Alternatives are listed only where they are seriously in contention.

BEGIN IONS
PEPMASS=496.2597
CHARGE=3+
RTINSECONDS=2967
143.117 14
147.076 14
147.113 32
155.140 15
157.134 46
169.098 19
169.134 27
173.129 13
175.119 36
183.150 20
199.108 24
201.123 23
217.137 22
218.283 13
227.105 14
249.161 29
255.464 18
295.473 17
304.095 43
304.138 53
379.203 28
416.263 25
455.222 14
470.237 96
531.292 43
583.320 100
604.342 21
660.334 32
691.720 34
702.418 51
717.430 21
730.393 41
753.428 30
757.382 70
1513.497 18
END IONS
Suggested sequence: TRPDLFPEDLQR
Probability: 0.99
Lower-ranked matches: none close
Modified residues: none; Formula: C65H103N19O21; Theoretical neutral mass: 1485.7576 Da; Bonds covered: 7 of 11; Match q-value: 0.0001; Protein match: Rho guanine nucleotide exchange factor 1 (ARHGEF1, A0AAA9TE39); Taxon: Bos taurus; Residues whose order the peaks leave open: T1-D4, L10-Q11
Ions assigned:
| m/z | ion |
|---|---|
| 175.119 | y1 |
| 227.105 | b4-NH3^2 |
| 379.203 | y6^2 |
| 416.263 | y3 |
| 470.237 | b4 |
| 531.292 | y4 |
| 583.320 | b5 |
| 660.334 | y5 |
| 730.393 | b6 |
| 757.382 | y6 |

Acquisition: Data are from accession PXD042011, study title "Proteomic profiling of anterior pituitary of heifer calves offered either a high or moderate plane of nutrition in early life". Derived from Bos taurus. Conditions of this sample: material: anterior pituitary; treatment: high plane of nutrition; time: 21 weeks of age. The proteins were cleaved with trypsin. Mass spectrometer Q Exactive HF, fragmentation HCD.